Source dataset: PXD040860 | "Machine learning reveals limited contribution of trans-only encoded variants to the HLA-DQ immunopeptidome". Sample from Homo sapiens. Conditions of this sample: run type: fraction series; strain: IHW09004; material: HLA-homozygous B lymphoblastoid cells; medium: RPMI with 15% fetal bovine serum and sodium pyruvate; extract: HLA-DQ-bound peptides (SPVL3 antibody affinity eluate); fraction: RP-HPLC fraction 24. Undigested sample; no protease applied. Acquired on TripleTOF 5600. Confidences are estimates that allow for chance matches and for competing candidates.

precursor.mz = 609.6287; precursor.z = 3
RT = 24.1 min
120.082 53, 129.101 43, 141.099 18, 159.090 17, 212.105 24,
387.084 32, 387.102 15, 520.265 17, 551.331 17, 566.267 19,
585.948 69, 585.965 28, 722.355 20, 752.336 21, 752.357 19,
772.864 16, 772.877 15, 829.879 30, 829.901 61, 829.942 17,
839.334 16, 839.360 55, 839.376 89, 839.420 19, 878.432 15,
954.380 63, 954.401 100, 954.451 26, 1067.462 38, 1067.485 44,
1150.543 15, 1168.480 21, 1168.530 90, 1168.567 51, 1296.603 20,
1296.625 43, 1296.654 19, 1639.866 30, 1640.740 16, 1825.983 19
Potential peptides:
* APNTFKTLDSWRDEF [firm]
Modifications: none; Precursor mass error: +0.4 ppm; From protein: Ras-related protein Rab-7a (RAB7A, P51149); Location: 92-106; Species: Homo sapiens; Stretches of unproven order: R12-F15
Fragment matches:
m/z 120.082: imm F
m/z 141.099: a2
m/z 159.090: imm W
m/z 212.105: int(PN)
m/z 566.267: y4
m/z 585.948: y14(3+)
m/z 722.355: y11(2+)
m/z 752.336: y5
m/z 772.877: y12(2+)
m/z 829.901: y13(2+)
m/z 839.376: y6
m/z 878.432: y14(2+)
m/z 954.401: y7
m/z 1067.485: y8
m/z 1150.543: y9-H2O
m/z 1168.530: y9
m/z 1296.625: y10